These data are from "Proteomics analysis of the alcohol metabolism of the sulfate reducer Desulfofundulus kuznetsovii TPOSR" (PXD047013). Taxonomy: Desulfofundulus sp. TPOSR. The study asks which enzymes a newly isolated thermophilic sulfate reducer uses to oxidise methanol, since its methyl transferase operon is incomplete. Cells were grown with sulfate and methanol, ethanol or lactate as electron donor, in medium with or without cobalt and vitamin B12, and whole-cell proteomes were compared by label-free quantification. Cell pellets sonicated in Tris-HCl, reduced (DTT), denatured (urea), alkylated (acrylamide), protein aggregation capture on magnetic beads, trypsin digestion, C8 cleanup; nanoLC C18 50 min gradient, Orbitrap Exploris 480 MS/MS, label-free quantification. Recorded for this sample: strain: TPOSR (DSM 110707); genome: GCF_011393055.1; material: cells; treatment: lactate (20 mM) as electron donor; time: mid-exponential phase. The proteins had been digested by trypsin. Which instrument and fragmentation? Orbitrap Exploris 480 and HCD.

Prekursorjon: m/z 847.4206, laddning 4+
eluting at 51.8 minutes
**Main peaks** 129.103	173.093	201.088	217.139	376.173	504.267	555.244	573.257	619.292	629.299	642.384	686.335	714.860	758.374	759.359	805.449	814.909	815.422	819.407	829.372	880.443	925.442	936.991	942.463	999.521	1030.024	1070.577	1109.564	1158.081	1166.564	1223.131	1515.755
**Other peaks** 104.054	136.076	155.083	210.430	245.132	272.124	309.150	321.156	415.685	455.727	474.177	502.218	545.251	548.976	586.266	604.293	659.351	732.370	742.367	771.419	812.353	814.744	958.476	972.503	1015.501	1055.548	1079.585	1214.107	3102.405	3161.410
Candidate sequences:
  AEASDVANAILDGTDAIMLSGETAAGHYPVEAVK - 0.99
Molecular formula: C145H232N38O53S
Error: +5.5 ppm
Intensity explained: 63%
Bonds covered: 19 of 33
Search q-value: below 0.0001
Protein: Pyruvate kinase (SAMN02745219_02798, A0A1M6K6L6)
Position in protein: 290-323
Measured neutral mass: 3385.653 Da
Interpreted peaks: y6 = 642.384, y7 = 805.449, y9 = 999.521, y10 = 1070.577, y13 2+ = 686.335, y14 2+ = 714.860, y15 = 1515.755, y15 2+ = 758.374, y16 2+ = 814.909, y17 2+ = 880.443, y18 2+ = 936.991, y19 2+ = 972.503, y20 2+ = 1030.024, y23 2+ = 1166.564, b2 = 201.088, b3 = 272.124, b5 = 474.177, b6 = 573.257, b9 = 829.372, b10 = 942.463, b11 = 1055.548, y1-H2O = 129.103, y24-H2O 2+ = 1214.107, b6-H2O = 555.244, b9-NH3 = 812.353, b10-NH3 = 925.442, a2 = 173.093, internal-IM-CO = 217.139, internal-IM = 245.132, imm M = 104.054, imm Y = 136.076